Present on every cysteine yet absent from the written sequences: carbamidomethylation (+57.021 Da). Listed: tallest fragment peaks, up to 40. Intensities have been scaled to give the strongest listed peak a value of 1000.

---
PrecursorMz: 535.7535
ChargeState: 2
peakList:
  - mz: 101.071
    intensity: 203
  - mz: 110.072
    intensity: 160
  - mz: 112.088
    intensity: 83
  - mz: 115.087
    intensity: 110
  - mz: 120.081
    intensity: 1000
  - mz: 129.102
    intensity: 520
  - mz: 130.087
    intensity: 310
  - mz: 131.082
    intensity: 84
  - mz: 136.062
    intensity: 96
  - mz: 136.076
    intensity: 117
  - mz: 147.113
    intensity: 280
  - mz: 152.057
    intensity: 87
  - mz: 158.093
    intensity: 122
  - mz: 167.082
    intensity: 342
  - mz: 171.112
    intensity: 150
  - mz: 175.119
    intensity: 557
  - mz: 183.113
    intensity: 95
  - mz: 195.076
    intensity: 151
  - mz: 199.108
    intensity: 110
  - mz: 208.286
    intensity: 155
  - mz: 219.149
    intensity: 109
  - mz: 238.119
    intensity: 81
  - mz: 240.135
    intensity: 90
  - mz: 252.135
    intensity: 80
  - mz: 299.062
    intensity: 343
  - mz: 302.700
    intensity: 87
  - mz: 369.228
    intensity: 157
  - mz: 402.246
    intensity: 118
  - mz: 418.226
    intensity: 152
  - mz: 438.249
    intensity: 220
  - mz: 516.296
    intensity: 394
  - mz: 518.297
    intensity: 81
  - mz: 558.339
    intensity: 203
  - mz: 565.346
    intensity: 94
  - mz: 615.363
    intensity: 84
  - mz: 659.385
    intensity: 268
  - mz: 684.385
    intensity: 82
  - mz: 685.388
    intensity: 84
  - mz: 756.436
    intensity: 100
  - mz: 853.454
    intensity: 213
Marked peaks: immonium R-NH3 at 112.088, immonium F at 120.081, y1-NH3 at 158.093, y1 at 175.119, y4 at 402.246, y6 at 558.339, y7 at 659.385, y8 at 756.436
Peptide: FS(ph)PTGVAGVR
Reliability: 99%
Modified residues: phosphorylation on S2
Calculated monoisotopic mass: 1069.4958 Da
Explained intensity: 32%
Cleavages seen: 5 of 9
Taxon: Neurospora crassa
Precursor neutral mass: 1069.492 Da
Order taken from the database: F1-S2, G5-V6, A7-V9

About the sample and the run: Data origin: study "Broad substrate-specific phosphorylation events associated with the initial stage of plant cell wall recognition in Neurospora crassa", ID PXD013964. Sample organism: Neurospora crassa. Conditions of this sample: strain: FGSC 2489; genotype: wild type; medium: Vogel's salts, pre-grown on 2% sucrose; treatment: cellobiose; dose: 0.5%; time: 2 minute; extract: IMAC phosphopeptide enrichment. Enzymatic digestion was performed using trypsin. Mass spectrometer used: Q Exactive.